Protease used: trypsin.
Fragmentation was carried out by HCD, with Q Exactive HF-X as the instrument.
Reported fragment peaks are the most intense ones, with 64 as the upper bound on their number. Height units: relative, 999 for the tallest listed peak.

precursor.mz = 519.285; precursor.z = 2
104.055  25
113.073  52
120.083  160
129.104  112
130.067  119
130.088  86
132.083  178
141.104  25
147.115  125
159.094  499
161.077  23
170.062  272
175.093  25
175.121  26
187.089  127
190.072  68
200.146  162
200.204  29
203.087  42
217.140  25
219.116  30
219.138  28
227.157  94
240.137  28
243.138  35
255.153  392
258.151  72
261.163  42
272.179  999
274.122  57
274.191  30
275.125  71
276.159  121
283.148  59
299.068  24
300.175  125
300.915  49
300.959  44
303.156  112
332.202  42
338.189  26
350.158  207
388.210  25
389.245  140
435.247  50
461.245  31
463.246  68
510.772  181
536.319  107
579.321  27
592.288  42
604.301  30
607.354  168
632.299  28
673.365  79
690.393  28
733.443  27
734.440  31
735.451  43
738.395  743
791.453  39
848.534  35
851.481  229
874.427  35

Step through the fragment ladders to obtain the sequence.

Precursor m/z 519.285, charge 2+, neutral mass 1036.555 Da.

The y ladder begins at 19.018 (water plus a proton) and is read from the C-terminus:
y1 147.115: +128.097 = K
y2 276.159: +129.044 = E
y3 389.245: +113.086 = L/I
y4 536.319: +147.074 = F
y5 607.354: +71.035 = A
y6 738.395: +131.041 = M
y7 851.481: +113.086 = L/I
MH+ minus the last y ion: 186.08 = W

Matched to WIMAFLEK, 1036.542 Da calc. Caveat: nothing in these steps tells L from I.

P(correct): 0.99
Fragment annotation: 147.115 y_1, 276.159 y_2, 389.245 y_3, 536.319 y_4, 607.354 y_5, 738.395 y_6, 851.481 y_7, 300.175 b_2, 129.104 y_1-18, 130.088 y_1-17, 258.151 y_2-18, 272.179 a_2, 510.772 p-17^2, 175.093 MA-28 internal, 203.087 MA internal, 219.116 AF internal, 243.138 LE internal, 261.163 FL internal, 332.202 AFL internal, 350.158 MAF internal, 461.245 AFLE internal, 463.246 IMAF internal, 104.055 Imm-M, 120.083 Imm-F, 159.094 Imm-W